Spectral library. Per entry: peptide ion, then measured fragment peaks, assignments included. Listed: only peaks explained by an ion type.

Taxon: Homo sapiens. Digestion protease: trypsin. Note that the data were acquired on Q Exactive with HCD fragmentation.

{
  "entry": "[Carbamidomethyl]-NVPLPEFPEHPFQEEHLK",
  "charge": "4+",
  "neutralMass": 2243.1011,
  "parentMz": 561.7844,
  "mz": [120.0809, 243.1453, 183.1493, 110.0714, 227.1028, 144.0769, 271.1404, 172.0717, 211.1442, 1027.5208, 199.1080, 437.2398, 129.1024, 695.8412, 882.9254, 147.1131, 374.1712, 364.1615, 882.4241, 260.1971, 769.3772, 102.0552, 267.1092, 251.1505, 588.6186, 130.0864, 514.2640, 737.3221, 582.7955, 397.2562, 101.0713],
  "intensity": [100, 88, 71, 58, 45, 40, 37, 26, 24, 24, 19, 18, 15, 13, 13, 13, 12, 12, 10, 10, 10, 9, 7, 7, 7, 6, 6, 6, 6, 6, 5],
  "ion": ["imm(F)", "a2", "int PL-CO", "imm(H)", "int PE", "a1", "b2", "b1", "int PL", "y8", "int PE-CO", "int PLPE", "y1-H2O", "y11^2+", "y14^2+ 13C", "y1", "int PEF", "int PEH", "y14^2+", "y2", "y12^2+", "imm(E)", "int EH", "int HL", "y14^3+", "y1-NH3", "y8^2+", "int PEFPEH", "y9^2+", "y3", "imm(Q)"]
}
Probability correct: 85%

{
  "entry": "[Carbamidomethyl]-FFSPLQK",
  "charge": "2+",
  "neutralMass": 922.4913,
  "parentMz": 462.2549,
  "mz": [177.1025, 120.0810, 324.1712, 572.3414, 485.3090, 129.1025, 258.1449, 275.1716, 130.0867, 719.4115, 147.1130, 183.1495, 257.1610, 339.2039, 101.0712, 211.1445, 185.0921, 157.0975, 426.2379, 352.1654, 388.2578],
  "intensity": [100, 62, 24, 20, 15, 14, 11, 9, 9, 9, 9, 8, 7, 6, 5, 5, 4, 4, 4, 3, 3],
  "ion": ["a1", "imm(F)", "a2", "y5", "y4", "y1-H2O", "y2-NH3", "y2", "y1-NH3", "y6", "y1", "int PL-CO", "y2-H2O", "int PLQ", "imm(Q)", "int PL", "int SP", "int SP-CO", "int SPLQ", "b2", "y3"]
}
Probability correct: 90%

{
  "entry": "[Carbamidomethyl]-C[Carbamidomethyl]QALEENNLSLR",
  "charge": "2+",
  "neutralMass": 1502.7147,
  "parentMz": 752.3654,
  "mz": [346.1182, 1158.6102, 417.1555, 190.0645, 974.4888, 1087.5764, 845.4518, 175.1190, 375.2340, 716.4036, 101.0713, 530.2408, 400.1265, 201.1235, 1286.6602],
  "intensity": [100, 96, 82, 81, 78, 71, 34, 27, 18, 17, 16, 13, 13, 12, 10],
  "ion": ["b2", "y10", "b3", "a1", "y8", "y9", "y7", "y1", "y3", "y6", "imm(Q)", "b4", "b3-NH3", "int LS", "y11"]
}
Probability correct: 90%